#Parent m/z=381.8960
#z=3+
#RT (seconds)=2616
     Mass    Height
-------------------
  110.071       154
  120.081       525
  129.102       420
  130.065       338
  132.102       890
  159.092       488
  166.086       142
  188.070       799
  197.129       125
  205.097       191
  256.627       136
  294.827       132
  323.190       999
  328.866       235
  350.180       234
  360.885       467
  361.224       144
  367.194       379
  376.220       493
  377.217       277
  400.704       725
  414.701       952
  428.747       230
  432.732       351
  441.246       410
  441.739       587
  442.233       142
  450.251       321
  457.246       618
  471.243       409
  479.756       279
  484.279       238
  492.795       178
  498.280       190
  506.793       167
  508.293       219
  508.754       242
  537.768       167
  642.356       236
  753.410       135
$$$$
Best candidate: KERDLKEIL
Confidence: almost certain
Molecular formula: C50H90N14O16
Mass error: +0.2 ppm
Share of listed intensity explained: 27%
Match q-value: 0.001
Species: Homo sapiens
Explained peaks:
132.102: y_1
508.293: y_8^2
642.356: b_5
450.251: b_7^2
506.793: b_8^2
256.627: b_4-17^2
377.217: b_6-17^2
441.246: b_7-18^2
441.739: b_7-17^2
498.280: b_8-17^2
376.220: precursor-17^3

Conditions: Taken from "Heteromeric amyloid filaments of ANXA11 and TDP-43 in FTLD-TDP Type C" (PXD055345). Sample source (organism): Homo sapiens. Sample conditions: material: prefrontal cortex, sarkosyl-insoluble filament extract; clinical group: FTLD-TDP type C; extract: sarkosyl-insoluble, chymotrypsin digest; fraction: 1. The peptides come from proteins digested with chymotrypsin. Spectra from Q Exactive Plus, fragmentation method HCD.